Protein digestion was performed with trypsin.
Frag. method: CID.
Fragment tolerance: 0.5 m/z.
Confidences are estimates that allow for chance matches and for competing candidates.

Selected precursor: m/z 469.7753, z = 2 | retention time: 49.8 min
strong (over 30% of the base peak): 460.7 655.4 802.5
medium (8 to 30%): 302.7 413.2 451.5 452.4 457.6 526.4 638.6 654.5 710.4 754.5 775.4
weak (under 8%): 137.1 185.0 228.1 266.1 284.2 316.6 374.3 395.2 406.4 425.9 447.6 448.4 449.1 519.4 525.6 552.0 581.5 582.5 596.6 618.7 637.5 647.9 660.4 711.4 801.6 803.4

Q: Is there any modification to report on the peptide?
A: Yes. Modification entry: a heavy SILAC label on K1 and a heavy SILAC label on R7.

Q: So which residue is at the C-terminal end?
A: Arginine, R.

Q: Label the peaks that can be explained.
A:
  185.0 y1
  655.4 y5
  802.5 y6
  284.2 b2
  754.5 b6
  637.5 y5-H2O
  266.1 b2-H2O
  413.2 y3 or b3
  526.4 y4 or b4
  460.7 p-H2O(2+)
  803.4 y6 M+1

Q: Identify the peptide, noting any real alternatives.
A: K[Label:13C(6)15N(2)]FEIIDR[Label:13C(6)15N(4)]
Conf.: 0.99

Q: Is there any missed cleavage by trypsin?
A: No missed sites.

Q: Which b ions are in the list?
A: b2 and b6.

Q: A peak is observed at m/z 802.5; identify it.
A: The peak at m/z 802.5 is y6: the last 6 residues (FEIIDR), charge 1+.

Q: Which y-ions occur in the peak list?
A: y1, y5 and y6.